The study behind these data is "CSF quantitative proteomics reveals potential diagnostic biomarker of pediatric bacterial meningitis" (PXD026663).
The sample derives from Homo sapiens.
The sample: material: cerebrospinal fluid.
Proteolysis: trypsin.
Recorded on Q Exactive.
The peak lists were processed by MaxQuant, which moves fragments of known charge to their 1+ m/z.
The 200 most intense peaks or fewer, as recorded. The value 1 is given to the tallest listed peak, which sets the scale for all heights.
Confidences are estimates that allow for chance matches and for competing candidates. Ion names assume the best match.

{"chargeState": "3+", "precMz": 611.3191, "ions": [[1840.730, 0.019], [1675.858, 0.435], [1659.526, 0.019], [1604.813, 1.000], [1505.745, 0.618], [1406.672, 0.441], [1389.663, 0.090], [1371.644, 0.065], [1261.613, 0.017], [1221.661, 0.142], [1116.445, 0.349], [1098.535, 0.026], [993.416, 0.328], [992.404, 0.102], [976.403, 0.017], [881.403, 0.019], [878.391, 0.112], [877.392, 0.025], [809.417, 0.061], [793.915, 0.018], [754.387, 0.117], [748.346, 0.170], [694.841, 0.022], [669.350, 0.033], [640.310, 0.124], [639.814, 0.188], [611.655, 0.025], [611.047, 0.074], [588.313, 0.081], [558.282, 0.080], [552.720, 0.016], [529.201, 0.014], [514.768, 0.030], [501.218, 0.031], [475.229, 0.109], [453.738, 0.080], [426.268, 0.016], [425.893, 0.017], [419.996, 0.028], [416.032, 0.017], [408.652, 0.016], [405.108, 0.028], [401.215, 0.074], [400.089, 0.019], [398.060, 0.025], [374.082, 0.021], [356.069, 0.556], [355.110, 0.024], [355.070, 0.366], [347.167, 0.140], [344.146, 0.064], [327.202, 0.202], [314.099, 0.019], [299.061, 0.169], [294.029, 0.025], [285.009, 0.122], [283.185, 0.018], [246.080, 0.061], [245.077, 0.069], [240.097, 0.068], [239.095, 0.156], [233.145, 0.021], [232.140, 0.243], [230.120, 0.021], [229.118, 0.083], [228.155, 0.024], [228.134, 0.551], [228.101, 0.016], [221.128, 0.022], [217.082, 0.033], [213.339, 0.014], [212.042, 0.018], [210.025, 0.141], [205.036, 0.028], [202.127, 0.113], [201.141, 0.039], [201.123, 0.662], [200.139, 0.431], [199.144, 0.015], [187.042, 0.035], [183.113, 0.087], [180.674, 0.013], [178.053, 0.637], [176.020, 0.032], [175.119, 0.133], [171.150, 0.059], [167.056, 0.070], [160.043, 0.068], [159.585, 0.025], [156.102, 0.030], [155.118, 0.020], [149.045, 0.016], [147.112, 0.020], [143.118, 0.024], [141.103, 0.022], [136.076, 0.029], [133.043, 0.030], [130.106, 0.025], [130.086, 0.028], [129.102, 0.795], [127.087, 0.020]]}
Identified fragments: 1604.813 (y(14)); 129.102 (a(1)); 1505.745 (y(13)); 228.134 (b(2)); 1406.672 (y(12)); 1675.858 (y(15)); 200.139 (a(2)); 327.202 (b(3)); 639.814 (y(11)^2); 175.119 (y(1)); 1389.663 (y(12)-NH3); 558.282 (y(10)^2); 401.215 (y(3)); 171.150 (VV-CO internal); 201.141 (a(2) isotope); 514.768 (y(9)^2); 136.076 (imm Y); 1098.535 (y(10)-NH3); 130.106 (a(1) isotope); 694.841 (y(12)-H2O^2); 793.915 (y(14)-H2O^2); 426.268 (b(4)); 199.144 (VV internal)
Rank 1: [+57.0215]-VAVVQYSGTGQQRPER
Chance of being right: 80%
Also possible: nothing close